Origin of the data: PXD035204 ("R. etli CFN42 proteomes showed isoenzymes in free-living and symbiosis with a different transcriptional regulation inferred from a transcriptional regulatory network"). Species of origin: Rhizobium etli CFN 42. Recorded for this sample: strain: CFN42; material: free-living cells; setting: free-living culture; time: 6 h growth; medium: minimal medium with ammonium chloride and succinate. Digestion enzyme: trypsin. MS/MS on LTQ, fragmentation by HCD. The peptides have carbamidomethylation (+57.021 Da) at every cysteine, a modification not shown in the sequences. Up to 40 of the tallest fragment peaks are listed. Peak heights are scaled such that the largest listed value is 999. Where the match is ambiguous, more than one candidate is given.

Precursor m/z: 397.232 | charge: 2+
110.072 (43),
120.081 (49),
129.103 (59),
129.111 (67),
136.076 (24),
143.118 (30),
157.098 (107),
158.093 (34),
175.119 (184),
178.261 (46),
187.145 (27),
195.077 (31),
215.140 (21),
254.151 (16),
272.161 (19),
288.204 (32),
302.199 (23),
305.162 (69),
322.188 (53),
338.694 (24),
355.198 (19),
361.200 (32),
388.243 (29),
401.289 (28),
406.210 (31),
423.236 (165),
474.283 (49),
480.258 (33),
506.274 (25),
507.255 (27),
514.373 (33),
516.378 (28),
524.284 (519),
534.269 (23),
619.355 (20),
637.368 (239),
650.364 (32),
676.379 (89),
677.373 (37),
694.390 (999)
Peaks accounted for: {"175.119": "y1 +R", "322.188": "y2 +F", "423.236": "y3 +T", "524.284": "y4 +T", "637.368": "y5 +L", "694.390": "y6 +G", "157.098": "b2 +VG", "158.093": "y1-NH3", "305.162": "y2-NH3", "406.210": "y3-NH3", "506.274": "y4-H2O", "507.255": "y4-NH3", "676.379": "y6-H2O", "338.694": "y6-H2O++", "129.103": "a2", "187.145": "int. LT-CO", "215.140": "int. LT", "254.151": "int. GLT-H2O", "272.161": "int. GLT", "120.081": "imm F"}
Putative peptide: VGLTTFR
Probability correct: 99%
Next best: none
Modified residues: none
Backbone bonds with an ion: 6 of 6
Source protein: Sarcosine oxidase alpha subunit protein (soxAch, Q2K480)
Position in protein: 579-585
Precursor neutral mass: 792.449 Da